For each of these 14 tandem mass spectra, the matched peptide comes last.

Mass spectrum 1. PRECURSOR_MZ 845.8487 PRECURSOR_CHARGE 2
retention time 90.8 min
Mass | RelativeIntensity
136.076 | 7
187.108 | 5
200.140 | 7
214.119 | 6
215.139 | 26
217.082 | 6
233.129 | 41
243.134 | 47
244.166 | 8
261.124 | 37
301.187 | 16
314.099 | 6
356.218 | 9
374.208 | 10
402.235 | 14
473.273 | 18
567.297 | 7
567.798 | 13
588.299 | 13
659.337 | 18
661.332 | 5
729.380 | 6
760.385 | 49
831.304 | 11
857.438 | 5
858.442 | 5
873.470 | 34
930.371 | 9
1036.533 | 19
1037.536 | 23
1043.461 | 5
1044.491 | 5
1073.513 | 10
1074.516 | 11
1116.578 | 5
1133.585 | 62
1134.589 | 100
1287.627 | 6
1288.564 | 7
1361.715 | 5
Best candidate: ESDAGSTLVTMC(mmts)ESSK (90%)
Elemental formula: C65H111N17O29S3
Cleavages seen: 5 of 15
Peak identities:
b2: 217.08
b3-18: 314.10
y7: 831.30
y8: 930.37
y9: 1043.46
y12: 1288.56

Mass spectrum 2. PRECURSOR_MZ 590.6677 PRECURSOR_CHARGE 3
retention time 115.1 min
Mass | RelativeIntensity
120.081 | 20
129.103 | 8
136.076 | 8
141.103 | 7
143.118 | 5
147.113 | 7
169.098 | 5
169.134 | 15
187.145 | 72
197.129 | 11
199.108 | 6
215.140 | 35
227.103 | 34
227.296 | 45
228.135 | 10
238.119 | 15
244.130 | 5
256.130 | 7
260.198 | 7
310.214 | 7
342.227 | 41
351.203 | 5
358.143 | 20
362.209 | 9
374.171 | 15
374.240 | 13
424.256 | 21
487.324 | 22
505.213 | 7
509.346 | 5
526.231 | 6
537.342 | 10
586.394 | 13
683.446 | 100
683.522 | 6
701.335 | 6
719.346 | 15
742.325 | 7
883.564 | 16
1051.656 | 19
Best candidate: TIFPEMPASLPVLNLK (99%)
Elemental formula: C83H136N18O22S
Cleavages seen: 10 of 15
Peak identities:
imm(F): 120.08
y1-18: 129.10
internal PA-28: 141.10
y1: 147.11
internal PA: 169.10
a2: 187.15
b2-18: 197.13
internal PE-28: 199.11
b2: 215.14
internal PE: 227.10
internal LN: 228.14
internal PAS-18: 238.12
internal PAS: 256.13
y2: 260.20
internal LPV: 310.21
y6(2+): 342.23
internal PEM: 358.14
b3: 362.21
internal FPE: 374.17
y3: 374.24
internal PVLN: 424.26
y4: 487.32
internal FPEM: 505.21
internal PEMPA: 526.23
internal PVLNL: 537.34
y5: 586.39
y6: 683.45
b6-18: 701.34
b6: 719.35
y8: 883.56
y10: 1051.66

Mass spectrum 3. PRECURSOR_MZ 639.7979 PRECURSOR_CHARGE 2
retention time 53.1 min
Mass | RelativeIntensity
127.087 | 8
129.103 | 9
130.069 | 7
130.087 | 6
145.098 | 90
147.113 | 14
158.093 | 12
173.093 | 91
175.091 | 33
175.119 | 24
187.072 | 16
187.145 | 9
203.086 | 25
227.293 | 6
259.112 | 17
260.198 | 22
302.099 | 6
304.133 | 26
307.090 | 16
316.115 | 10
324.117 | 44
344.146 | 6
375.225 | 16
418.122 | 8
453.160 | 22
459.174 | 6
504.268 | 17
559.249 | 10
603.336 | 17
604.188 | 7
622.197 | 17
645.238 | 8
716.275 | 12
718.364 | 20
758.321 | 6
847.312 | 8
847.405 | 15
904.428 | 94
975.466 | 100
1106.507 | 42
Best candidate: TAMAGEDVEDIK (99%)
Elemental formula: C52H87N13O22S
Cleavages seen: 10 of 11
Peak identities:
y1-18: 129.10
y1-17: 130.09
a2: 145.10
y1: 147.11
b2: 173.09
internal AM-28: 175.09
internal GE: 187.07
internal AM: 203.09
y2: 260.20
internal GED: 302.10
b3: 304.13
internal EDV: 344.15
y3: 375.23
internal DVED: 459.17
y4: 504.27
y5: 603.34
y6: 718.36
y7: 847.41
y8: 904.43
y9: 975.47
y10: 1106.51

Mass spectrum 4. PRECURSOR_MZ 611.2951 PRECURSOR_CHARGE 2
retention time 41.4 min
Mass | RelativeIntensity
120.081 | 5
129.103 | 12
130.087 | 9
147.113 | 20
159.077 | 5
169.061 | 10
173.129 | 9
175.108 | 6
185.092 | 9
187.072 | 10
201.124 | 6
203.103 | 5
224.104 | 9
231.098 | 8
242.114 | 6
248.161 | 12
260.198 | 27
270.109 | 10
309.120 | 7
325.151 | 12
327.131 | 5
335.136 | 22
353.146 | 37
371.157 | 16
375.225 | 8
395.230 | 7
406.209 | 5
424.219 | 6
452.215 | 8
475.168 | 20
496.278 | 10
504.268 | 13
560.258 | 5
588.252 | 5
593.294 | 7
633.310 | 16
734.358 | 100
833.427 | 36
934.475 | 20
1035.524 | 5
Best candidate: EGTTVTEEDIK (99%)
Elemental formula: C50H84N12O23
Cleavages seen: 9 of 10
Peak identities:
y1-18: 129.10
y1-17: 130.09
y1: 147.11
a2: 159.08
b2-18: 169.06
internal TV-28: 173.13
internal TT-28: 175.11
internal TT-18: 185.09
b2: 187.07
internal TV: 201.12
internal TT: 203.10
internal TE: 231.10
y2: 260.20
b3-18: 270.11
b4-18: 371.16
y3: 375.23
internal TEED: 475.17
y4: 504.27
y5: 633.31
y6: 734.36
y7: 833.43
y8: 934.48
y9: 1035.52

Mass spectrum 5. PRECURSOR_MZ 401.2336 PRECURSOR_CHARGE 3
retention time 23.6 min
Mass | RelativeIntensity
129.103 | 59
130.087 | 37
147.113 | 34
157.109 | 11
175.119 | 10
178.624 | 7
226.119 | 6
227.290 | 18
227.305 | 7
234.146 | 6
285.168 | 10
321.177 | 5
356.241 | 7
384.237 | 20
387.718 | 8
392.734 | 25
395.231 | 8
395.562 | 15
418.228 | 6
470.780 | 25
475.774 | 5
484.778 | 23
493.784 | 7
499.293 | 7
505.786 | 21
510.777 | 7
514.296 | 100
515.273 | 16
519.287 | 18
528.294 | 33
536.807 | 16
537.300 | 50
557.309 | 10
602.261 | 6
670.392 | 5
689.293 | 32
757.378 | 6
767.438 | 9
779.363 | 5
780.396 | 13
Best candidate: RQVMIRPSSK (99%)
Elemental formula: C50H92N18O14S
Cleavages seen: 7 of 9
Peak identities:
y1-18: 129.10
y1-17: 130.09
y1: 147.11
y2: 234.15
b2: 285.17
y3: 321.18
a3: 356.24
b3: 384.24
b6(2+): 392.73
parent-18(3+): 395.23
parent-17(3+): 395.56
y4: 418.23
b8-18(2+): 475.77
b8(2+): 484.78
y9-18(2+): 514.30
b4: 515.27
b9-18(2+): 519.29
b9(2+): 528.29
y5-17: 557.31
y6-17: 670.39
b6-17: 767.44

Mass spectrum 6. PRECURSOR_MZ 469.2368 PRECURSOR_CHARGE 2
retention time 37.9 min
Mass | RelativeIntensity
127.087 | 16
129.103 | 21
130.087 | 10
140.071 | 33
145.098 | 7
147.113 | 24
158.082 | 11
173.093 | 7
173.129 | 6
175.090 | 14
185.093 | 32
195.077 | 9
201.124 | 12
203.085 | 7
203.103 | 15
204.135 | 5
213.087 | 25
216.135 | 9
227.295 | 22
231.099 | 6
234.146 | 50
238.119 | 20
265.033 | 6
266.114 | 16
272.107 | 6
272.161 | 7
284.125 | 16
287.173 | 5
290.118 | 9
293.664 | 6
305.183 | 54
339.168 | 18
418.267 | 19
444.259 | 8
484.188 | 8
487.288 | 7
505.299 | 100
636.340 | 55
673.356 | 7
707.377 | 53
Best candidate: ETAMSIASK (99%)
Elemental formula: C38H68N10O15S
Cleavages seen: 7 of 8
Peak identities:
y1-18: 129.10
y1-17: 130.09
internal TA-28: 145.10
y1: 147.11
internal TA: 173.09
internal AM-28: 175.09
y4-17(2+): 201.12
internal AM: 203.09
a2: 203.10
b2-18: 213.09
y2-18: 216.14
b2: 231.10
y2: 234.15
internal AMS-18: 272.11
internal SIA: 272.16
b3-18: 284.13
y3-18: 287.17
internal AMS: 290.12
y3: 305.18
y4: 418.27
y5-18: 487.29
y5: 505.30
y6: 636.34
y7: 707.38

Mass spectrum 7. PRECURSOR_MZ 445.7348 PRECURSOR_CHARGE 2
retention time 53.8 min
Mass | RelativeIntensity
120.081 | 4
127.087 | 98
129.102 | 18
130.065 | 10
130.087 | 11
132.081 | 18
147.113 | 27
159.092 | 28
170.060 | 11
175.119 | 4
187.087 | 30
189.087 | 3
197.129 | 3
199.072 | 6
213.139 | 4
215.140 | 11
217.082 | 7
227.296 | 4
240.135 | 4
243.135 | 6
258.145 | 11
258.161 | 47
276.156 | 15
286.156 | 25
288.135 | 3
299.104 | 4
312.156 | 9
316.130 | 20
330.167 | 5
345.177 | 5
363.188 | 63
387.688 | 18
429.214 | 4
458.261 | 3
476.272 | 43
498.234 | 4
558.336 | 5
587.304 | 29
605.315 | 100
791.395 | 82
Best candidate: VWEISEK (99%)
Elemental formula: C41H63N9O13
Cleavages seen: 6 of 6
Peak identities:
y1-18: 129.10
y1-17: 130.09
y1: 147.11
imm(W): 159.09
internal SE-28: 189.09
internal SE-18: 199.07
internal EI-28: 215.14
internal SE: 217.08
internal EI: 243.14
y2-18: 258.15
a2: 258.16
y2: 276.16
b2: 286.16
internal WE-28: 288.14
internal EIS-18: 312.16
internal WE: 316.13
internal EIS: 330.17
y3-18: 345.18
y3: 363.19
y6-17(2+): 387.69
internal WEI: 429.21
y4-18: 458.26
y4: 476.27
y5-18: 587.30
y5: 605.32
y6: 791.40

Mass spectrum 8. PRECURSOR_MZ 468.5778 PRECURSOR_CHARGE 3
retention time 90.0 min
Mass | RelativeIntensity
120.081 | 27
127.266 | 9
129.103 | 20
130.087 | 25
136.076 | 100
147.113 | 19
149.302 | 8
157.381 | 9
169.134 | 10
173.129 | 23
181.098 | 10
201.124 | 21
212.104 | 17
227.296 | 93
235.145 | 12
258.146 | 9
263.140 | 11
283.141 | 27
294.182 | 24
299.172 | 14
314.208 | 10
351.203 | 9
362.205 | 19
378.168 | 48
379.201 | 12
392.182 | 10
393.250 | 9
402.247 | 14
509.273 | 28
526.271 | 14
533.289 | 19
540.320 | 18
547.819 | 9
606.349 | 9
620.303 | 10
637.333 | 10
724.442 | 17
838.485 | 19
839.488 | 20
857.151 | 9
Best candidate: VYDLIYQFSQK (99%)
Elemental formula: C67H98N14O19
Cleavages seen: 6 of 10
Source protein: MLP-like protein 329 (MLP329, Q9ZVF2)
Peak identities:
imm(F): 120.08
y1-18: 129.10
y1-17: 130.09
imm(Y): 136.08
y1: 147.11
a2: 235.15
y2-17: 258.15
b2: 263.14
y3: 362.21
b3: 378.17
internal YDL: 392.18
y4: 509.27
y5-17: 620.30
y5: 637.33

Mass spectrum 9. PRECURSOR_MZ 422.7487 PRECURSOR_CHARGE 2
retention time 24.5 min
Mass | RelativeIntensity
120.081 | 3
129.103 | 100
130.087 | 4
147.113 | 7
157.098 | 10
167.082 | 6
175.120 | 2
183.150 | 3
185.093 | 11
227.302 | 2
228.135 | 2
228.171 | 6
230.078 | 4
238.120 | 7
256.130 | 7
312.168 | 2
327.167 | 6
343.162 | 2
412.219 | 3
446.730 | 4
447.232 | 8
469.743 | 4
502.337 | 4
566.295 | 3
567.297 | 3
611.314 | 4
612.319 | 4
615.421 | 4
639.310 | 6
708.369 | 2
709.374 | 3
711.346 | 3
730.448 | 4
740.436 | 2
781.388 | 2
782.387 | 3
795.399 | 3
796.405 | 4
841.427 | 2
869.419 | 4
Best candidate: NDINLKK (90%)
Elemental formula: C36H65N11O12
Cleavages seen: 4 of 6
Peak identities:
y1-18: 129.10
y1-17: 130.09
y1: 147.11
b2: 230.08
b3: 343.16
y4: 502.34
y5: 615.42
y6: 730.45

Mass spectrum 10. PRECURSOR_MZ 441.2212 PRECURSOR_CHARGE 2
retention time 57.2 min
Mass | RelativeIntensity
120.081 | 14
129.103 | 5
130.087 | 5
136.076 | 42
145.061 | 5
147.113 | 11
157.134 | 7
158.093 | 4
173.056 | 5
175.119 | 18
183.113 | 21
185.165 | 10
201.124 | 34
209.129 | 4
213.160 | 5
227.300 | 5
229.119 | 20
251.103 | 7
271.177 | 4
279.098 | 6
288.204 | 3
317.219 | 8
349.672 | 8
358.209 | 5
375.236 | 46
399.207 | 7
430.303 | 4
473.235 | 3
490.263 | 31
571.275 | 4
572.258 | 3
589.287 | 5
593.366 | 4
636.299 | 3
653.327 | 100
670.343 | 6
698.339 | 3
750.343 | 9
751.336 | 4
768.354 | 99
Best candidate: LDYDSLR (99%)
Elemental formula: C38H60N10O14
Cleavages seen: 6 of 6
Peak identities:
imm(Y): 136.08
y1-17: 158.09
y1: 175.12
a2: 201.12
b2: 229.12
internal DY-28: 251.10
y2-17: 271.18
internal DY: 279.10
y2: 288.20
y3-17: 358.21
y3: 375.24
y4-17: 473.24
y4: 490.26
y5-17: 636.30
y5: 653.33
y6-18: 750.34
y6: 768.35

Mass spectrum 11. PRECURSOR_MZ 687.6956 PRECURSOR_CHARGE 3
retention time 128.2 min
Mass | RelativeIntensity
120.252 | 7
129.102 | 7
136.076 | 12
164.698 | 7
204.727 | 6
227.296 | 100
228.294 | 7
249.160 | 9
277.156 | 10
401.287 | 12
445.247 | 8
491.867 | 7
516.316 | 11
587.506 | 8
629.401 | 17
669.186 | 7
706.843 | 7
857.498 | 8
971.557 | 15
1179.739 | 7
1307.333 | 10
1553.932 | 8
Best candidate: YIIDGPNMSVNDIIDILR (90%)
Elemental formula: C91H149N23O29S
Cleavages seen: 5 of 17
Peak identities:
imm(Y): 136.08
a2: 249.16
b2: 277.16
y3: 401.29
y4: 516.32
y5: 629.40
y8: 971.56

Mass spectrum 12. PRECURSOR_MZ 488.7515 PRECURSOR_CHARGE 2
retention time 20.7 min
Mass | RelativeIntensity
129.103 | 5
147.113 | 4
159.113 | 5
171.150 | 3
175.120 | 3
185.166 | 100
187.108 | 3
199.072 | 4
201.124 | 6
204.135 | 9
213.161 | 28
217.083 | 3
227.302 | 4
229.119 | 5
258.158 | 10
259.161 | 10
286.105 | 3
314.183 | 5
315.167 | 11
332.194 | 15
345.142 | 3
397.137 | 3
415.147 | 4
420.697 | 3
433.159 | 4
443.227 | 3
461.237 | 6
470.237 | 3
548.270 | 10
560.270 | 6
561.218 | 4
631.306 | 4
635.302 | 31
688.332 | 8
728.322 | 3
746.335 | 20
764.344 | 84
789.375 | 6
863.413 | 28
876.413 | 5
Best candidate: IVESSEQGK (99%)
Elemental formula: C40H69N11O17
Cleavages seen: 8 of 8
Peak identities:
y1-18: 129.10
y1: 147.11
a2: 185.17
y2-17: 187.11
internal ES-18: 199.07
internal VE-28: 201.12
y2: 204.14
b2: 213.16
internal ES: 217.08
internal VE: 229.12
y3-18: 314.18
y3-17: 315.17
y3: 332.19
internal SEQ: 345.14
internal ESSE: 433.16
y4-18: 443.23
y4: 461.24
y5: 548.27
y6: 635.30
y7-18: 746.34
y7: 764.34
y8: 863.41

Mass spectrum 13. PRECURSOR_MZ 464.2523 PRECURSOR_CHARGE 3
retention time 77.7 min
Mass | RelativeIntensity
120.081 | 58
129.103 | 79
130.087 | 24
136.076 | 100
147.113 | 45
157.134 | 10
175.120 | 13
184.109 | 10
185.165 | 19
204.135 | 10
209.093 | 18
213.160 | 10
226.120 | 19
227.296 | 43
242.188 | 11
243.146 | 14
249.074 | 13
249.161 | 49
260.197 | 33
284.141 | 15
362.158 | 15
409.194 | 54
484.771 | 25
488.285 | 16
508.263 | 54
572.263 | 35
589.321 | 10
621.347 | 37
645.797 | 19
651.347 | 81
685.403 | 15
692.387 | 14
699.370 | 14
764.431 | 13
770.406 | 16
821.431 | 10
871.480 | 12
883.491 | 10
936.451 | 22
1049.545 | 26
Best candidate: VNKLDEALVC(mmts)LK (99%)
Elemental formula: C60H107N15O18S2
Cleavages seen: 10 of 11
Peak identities:
y1-18: 129.10
y1-17: 130.09
y1: 147.11
y2-18: 242.19
y2: 260.20
internal LVC(mmts): 362.16
y3: 409.19
y4: 508.26
y10(2+): 589.32
y5: 621.35
y6: 692.39
b6: 699.37
b7: 770.41
y7: 821.43
b8: 883.49
y8: 936.45
y9: 1049.55

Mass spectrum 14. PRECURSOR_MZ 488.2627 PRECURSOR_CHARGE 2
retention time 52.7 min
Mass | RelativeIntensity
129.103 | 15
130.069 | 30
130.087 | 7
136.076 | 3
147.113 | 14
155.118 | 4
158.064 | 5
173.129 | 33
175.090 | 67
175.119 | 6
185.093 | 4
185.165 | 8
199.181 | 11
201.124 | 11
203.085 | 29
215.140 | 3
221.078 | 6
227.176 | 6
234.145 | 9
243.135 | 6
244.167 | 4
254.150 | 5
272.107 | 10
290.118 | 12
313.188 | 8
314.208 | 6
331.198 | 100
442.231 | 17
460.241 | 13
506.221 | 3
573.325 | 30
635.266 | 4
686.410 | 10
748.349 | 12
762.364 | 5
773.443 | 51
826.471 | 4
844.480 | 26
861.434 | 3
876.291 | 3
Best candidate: MASILEPSK (99%)
Elemental formula: C42H74N10O14S
Cleavages seen: 8 of 8
Peak identities:
y1-18: 129.10
y1-17: 130.09
y1: 147.11
internal SI-28: 173.13
a2: 175.09
internal PS: 185.09
internal IL-28: 199.18
internal SI: 201.12
b2: 203.09
internal LE-28: 215.14
internal IL: 227.18
y2: 234.15
internal LE: 243.14
b3-18: 272.11
b3: 290.12
y3-18: 313.19
internal SIL: 314.21
y3: 331.20
y4-18: 442.23
y4: 460.24
y5: 573.33
y6: 686.41
y7: 773.44
y8-18: 826.47
y8: 844.48

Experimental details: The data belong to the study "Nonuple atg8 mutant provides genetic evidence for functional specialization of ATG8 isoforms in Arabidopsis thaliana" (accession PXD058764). Organism: Arabidopsis thaliana. Sample details: strain: Col-0; material: seedlings, 7-day-old; extract: streptavidin pull-down of biotinylated proteins, on-bead trypsin digest. Proteolysis was carried out with trypsin. MS/MS on Orbitrap Exploris 480, fragmentation by HCD.